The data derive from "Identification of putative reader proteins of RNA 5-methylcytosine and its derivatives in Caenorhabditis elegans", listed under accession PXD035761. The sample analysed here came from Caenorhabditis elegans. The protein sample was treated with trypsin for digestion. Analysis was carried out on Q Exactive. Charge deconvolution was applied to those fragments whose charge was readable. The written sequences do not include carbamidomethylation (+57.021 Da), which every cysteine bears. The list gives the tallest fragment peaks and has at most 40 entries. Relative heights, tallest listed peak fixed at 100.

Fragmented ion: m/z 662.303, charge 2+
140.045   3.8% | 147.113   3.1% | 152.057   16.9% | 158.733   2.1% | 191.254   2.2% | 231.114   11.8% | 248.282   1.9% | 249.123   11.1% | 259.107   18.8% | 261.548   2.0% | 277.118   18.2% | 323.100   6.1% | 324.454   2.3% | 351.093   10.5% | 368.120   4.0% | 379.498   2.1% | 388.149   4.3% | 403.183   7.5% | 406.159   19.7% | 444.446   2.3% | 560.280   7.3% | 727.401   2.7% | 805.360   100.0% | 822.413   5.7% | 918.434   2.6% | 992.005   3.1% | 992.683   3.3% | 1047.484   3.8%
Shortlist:
  EFEIPATSNCR, fairly high
Modified residues: only the fixed ones
Formula: C55H86N16O20S
Calculated monoisotopic mass: 1322.5925 Da
Matched intensity: 67%
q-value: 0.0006
Source protein: Midasin (CELE_F55F10.1, L8E6W9)
Protein's organism: Caenorhabditis elegans
Measured neutral mass: 1322.591 Da
Residues the ladder does not order: E1-F2, P5-R11
Ion assignments:
140.045   3.8% none | 147.113   3.1% none | 152.057   16.9% none | 158.733   2.1% none | 191.254   2.2% none | 231.114   11.8% none | 248.282   1.9% none | 249.123   11.1% a2 | 259.107   18.8% b2-H2O | 261.548   2.0% none | 277.118   18.2% b2 | 323.100   6.1% none | 324.454   2.3% none | 351.093   10.5% none | 368.120   4.0% none | 379.498   2.1% none | 388.149   4.3% b3-H2O | 403.183   7.5% y7²⁺ | 406.159   19.7% b3 | 444.446   2.3% none | 560.280   7.3% none | 727.401   2.7% none | 805.360   100.0% y7 | 822.413   5.7% none | 918.434   2.6% y8 | 992.005   3.1% none | 992.683   3.3% none | 1047.484   3.8% y9